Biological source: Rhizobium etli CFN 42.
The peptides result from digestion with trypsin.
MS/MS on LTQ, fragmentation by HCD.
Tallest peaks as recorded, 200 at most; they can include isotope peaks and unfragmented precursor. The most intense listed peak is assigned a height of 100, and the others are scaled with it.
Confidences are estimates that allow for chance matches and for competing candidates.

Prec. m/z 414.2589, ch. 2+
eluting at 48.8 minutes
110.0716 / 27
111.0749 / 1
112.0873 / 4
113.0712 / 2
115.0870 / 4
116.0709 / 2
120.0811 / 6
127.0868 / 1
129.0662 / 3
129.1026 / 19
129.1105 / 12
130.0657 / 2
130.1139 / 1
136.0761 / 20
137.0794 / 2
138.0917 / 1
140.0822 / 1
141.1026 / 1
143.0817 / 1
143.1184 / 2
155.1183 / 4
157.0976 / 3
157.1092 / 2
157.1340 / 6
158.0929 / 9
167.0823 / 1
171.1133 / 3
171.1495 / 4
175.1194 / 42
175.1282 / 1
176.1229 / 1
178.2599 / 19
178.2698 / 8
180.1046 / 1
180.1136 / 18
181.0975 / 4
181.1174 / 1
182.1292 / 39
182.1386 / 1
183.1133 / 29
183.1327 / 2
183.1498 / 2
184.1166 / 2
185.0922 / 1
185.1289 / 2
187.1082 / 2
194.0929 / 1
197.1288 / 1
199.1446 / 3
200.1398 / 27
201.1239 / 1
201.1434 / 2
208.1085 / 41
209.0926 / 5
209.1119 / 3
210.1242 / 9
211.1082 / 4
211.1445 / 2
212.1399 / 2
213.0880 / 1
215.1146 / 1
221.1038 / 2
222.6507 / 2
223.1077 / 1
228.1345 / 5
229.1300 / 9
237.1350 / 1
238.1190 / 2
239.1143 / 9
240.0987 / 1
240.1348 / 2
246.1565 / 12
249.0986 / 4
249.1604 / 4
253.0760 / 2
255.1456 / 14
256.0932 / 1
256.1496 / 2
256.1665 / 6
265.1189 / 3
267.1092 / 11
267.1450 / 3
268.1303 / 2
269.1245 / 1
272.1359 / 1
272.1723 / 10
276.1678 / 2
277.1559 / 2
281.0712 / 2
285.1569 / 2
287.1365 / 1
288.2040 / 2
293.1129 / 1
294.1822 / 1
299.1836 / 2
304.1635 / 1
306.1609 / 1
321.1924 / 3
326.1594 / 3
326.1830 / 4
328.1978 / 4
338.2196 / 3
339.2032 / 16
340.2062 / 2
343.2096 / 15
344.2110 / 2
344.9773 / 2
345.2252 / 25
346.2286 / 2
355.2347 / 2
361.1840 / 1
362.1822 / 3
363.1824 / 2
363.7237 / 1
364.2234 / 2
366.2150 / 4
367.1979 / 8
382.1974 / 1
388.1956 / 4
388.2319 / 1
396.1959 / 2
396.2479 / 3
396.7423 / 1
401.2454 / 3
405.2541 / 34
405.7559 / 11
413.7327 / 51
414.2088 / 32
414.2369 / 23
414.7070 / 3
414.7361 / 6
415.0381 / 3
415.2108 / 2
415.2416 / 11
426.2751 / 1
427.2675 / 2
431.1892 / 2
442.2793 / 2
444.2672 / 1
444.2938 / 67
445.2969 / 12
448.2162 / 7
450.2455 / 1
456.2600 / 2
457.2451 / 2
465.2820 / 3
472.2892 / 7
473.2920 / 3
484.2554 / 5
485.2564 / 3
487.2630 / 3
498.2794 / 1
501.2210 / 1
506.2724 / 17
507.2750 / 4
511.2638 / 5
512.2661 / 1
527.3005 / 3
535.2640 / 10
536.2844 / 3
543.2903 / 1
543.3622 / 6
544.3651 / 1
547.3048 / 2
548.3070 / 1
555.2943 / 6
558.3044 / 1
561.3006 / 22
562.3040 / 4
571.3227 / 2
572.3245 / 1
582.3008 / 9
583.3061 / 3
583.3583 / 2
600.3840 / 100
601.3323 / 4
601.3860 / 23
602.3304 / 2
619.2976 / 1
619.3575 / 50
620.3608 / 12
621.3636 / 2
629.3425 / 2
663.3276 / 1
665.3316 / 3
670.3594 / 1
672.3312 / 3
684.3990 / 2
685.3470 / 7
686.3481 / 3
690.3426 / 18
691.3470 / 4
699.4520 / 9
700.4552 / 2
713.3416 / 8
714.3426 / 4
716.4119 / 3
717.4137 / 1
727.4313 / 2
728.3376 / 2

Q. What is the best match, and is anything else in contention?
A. QVGVVVAR
Certainty: high, 99%

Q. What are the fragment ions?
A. 600.38 (y_6); 444.29 (y_4); 175.12 (y_1); 405.25 (prec-H2O++); 200.14 (a_2); 345.23 (y_3); 601.39 (y_6 M+1); 246.16 (y_2); 445.30 (y_4 M+1); 405.76 (prec-H2O++ M+1); 210.12 (b_2-H2O); 158.09 (y_1-NH3); 699.45 (y_7); 229.13 (y_2-NH3); 367.20 (b_4-NH3); 256.17 (int(VGV)); 543.36 (y_5); 228.13 (b_2); 211.11 (b_2-NH3); 112.09 (imm R-NH3); 328.20 (y_3-NH3); 366.22 (b_4-H2O); 465.28 (b_5-H2O); 267.15 (b_3-H2O); 700.46 (y_7 M+1); 346.23 (y_3 M+1); 427.27 (y_4-NH3); 583.36 (y_6-NH3); 355.23 (int(VGVV)); 201.14 (a_2 M+1); 222.65 (y_4++); 285.16 (b_3); 268.13 (b_3-NH3); 157.11 (y_1-H2O); 544.37 (y_5 M+1); 176.12 (y_1 M+1)

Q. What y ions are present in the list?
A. y1, y2, y3, y4, y5, y6 and y7.